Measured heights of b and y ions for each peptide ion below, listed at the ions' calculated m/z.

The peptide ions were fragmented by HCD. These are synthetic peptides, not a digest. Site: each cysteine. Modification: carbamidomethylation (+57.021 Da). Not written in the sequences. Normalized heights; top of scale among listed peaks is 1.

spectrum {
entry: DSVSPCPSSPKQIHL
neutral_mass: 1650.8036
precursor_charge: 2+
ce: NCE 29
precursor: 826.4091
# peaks
203.066 [0.119] b2
269.161 [0.485] y2
302.135 [0.240] b3
382.245 [0.061] y3
389.167 [0.384] b4
503.788 [0.158] y9(2+)
583.803 [0.145] y10(2+)
632.329 [1.000] y11(2+)
646.250 [0.060] b6
675.845 [0.618] y12(2+)
735.451 [0.284] y6
760.862 [0.343] b14(2+)
768.896 [0.285] y14(2+)
822.483 [0.103] y7
909.515 [0.070] y8
1006.568 [0.970] y9
1166.599 [0.122] y10
1263.651 [0.608] y11
1270.573 [0.060] b12
1350.683 [0.102] y12
}

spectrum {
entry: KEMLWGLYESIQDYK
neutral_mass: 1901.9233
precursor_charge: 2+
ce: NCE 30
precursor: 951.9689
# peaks
147.113 [0.192] y1
258.145 [0.236] b2
310.176 [0.746] y2
389.185 [0.264] b3
425.203 [0.266] y3
502.269 [0.424] b4
553.262 [0.333] y4
619.300 [0.014] b10(2+)
666.346 [0.109] y5
688.349 [0.422] b5
745.370 [0.097] b6
753.378 [0.359] y6
797.385 [0.021] b13(2+)
858.454 [0.271] b7
882.420 [0.258] y7
1021.518 [0.139] b8
1045.484 [0.553] y8
1150.560 [0.129] b9
1158.568 [0.162] y9
1215.589 [1.000] y10
1237.592 [0.101] b10
1350.676 [0.111] b11
1401.668 [0.601] y11
1478.735 [0.058] b12
1514.753 [0.167] y12
1593.762 [0.151] b13
1645.793 [0.121] y13
1756.825 [0.020] b14
1774.836 [0.050] y14
}

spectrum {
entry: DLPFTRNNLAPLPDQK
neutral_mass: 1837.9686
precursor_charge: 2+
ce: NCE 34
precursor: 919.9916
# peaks
147.113 [0.179] y1
229.118 [0.070] b2
275.171 [0.404] y2
326.171 [0.059] b3
390.198 [0.090] y3
487.251 [1.000] y4
536.283 [0.046] b9(2+)
600.335 [0.067] y5
697.388 [0.279] y6
730.388 [0.118] b6
768.425 [0.124] y7
805.936 [0.122] y14(2+)
844.431 [0.068] b7
958.474 [0.075] b8
1071.558 [0.138] b9
1142.595 [0.458] b10
1239.648 [0.054] b11
1352.732 [0.374] b12
1449.785 [0.090] b13
1564.812 [0.209] b14
}

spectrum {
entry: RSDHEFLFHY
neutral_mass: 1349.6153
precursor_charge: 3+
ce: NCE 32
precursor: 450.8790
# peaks
182.081 [0.185] y1
244.140 [0.020] b2
248.617 [0.563] b4(2+)
290.150 [0.011] y4(2+)
313.138 [0.733] b5(2+)
319.140 [0.644] y2
359.167 [1.000] b3
386.672 [0.970] b6(2+)
443.214 [0.393] b7(2+)
466.208 [0.217] y3
496.226 [0.653] b4
496.735 [0.010] y7(2+)
516.749 [0.041] b8(2+)
579.293 [0.125] y4
585.278 [0.009] b9(2+)
625.269 [0.262] b5
726.361 [0.171] y5
772.337 [0.212] b6
855.404 [0.047] y6
885.421 [0.176] b7
1032.490 [0.118] b8
}

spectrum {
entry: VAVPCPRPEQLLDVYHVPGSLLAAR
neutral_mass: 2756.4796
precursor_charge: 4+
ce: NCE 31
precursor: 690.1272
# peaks
171.113 [0.330] b2
175.119 [0.015] y1
270.181 [0.055] b3
317.193 [0.010] y3
392.737 [0.070] y8(2+)
430.277 [0.008] y4
442.272 [0.006] y9(2+)
510.801 [0.026] y10(2+)
527.265 [0.007] b5
592.333 [0.015] y11(2+)
630.393 [0.011] y6
641.867 [0.018] y12(2+)
687.415 [0.031] y7
699.380 [0.011] y13(2+)
744.415 [0.045] y20(3+)
755.922 [0.007] y14(2+)
784.468 [1.000] y8
797.758 [0.022] y21(3+)
812.464 [0.007] y15(2+)
830.109 [0.312] y22(3+)
863.132 [0.035] y23(3+)
883.536 [0.119] y9
886.811 [0.025] y24(3+)
937.983 [0.012] b16(2+)
989.541 [0.005] y18(2+)
1020.595 [0.072] y10
1064.554 [0.010] b19(2+)
1108.070 [0.007] b20(2+)
1116.118 [0.008] y20(2+)
1183.658 [0.023] y11
}